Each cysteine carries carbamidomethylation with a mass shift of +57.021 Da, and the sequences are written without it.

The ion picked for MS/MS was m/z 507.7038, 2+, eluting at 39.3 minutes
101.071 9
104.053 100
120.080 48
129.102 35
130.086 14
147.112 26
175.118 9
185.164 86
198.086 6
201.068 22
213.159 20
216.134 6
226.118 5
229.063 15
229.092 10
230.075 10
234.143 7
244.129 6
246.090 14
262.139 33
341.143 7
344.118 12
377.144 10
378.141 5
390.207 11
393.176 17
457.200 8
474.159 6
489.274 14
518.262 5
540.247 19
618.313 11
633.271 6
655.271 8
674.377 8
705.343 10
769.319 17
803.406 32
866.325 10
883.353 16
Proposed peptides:
- MNNDFMDK | 0.99
Chemical formula: C41H63N11O15S2; Calculated mass: 1013.3947 Da; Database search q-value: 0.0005; Measured neutral mass: 1013.393 Da; Residues whose order the peaks leave open: none
Labelled peaks: {"104.053": "imm(M)", "120.080": "imm(F)", "129.102": "y1-H2O", "130.086": "y1-NH3", "147.112": "y1", "229.063": "b2-NH3", "229.092": "internal-NN", "230.075": "internal-ND", "244.129": "y2-H2O", "246.090": "b2", "262.139": "y2", "344.118": "internal-NND", "377.144": "internal-NDF", "393.176": "y3", "540.247": "y4", "655.271": "y5", "769.319": "y6", "866.325": "y7-NH3", "883.353": "y7"}

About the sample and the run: Digest: trypsin. Fragment spectra were generated by HCD and measured on Q Exactive.